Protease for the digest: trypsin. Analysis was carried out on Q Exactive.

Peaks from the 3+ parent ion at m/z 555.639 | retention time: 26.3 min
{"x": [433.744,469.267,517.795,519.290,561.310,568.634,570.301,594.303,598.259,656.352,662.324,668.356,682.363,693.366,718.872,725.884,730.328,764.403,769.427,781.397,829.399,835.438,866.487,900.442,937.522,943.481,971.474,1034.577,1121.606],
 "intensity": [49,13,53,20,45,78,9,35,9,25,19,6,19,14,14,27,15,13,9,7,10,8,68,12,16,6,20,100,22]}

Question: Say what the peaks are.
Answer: 1034.58 is y10+; 866.49 is y8+; 517.80 is y10++; 433.74 is y8++; 561.31 is y11++; 725.88 is y14++; 656.35 is y6+; 1121.61 is y11+; 519.29 is y5+; 937.52 is y9+; 469.27 is y9++; 769.43 is y7+; 781.40 is b8-H2O+

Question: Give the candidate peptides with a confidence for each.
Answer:
1. TITDLSPAPLHGSSLR (almost certain, 99%)

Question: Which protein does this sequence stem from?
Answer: Arogenate dehydratase 4, chloroplastic (ADT4, O22241), residues 111 to 126; it is shared, with other genes numbering 4.

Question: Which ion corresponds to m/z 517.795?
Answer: mz=517.795; ion=y10++; description=the last 10 residues (PAPLHGSSLR), charge 2+